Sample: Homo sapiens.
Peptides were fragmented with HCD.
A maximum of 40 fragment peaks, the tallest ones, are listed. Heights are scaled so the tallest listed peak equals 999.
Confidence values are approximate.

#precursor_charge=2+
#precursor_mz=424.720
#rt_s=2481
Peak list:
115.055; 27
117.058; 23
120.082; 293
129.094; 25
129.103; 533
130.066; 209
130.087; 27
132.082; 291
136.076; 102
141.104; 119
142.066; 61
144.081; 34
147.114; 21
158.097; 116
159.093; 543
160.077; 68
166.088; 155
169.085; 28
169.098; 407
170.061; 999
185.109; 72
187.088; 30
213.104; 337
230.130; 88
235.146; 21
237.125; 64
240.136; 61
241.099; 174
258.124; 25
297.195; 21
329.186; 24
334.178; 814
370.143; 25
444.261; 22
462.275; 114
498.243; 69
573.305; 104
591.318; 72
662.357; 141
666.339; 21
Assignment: WAEKPAF (firm, 99%)
Monoisotopic mass: 847.4228 Da
Share of listed intensity explained: 40%
Bond coverage: 6 of 6
Protein match: Rho GTPase-activating protein 17 (ARHGAP17, Q68EM7)
Taxon: Homo sapiens
Observed mass: 847.425 Da
Stretches of unproven order: none
Peak identities:
120.082,immonium F
159.093,immonium W
166.088,y1
230.130,a2
237.125,y2
258.124,b2
297.195,int. KPA
329.186,int. AEK
334.178,y3
444.261,y4-H2O
462.275,y4
498.243,b4-NH3
573.305,y5-H2O
591.318,y5
662.357,y6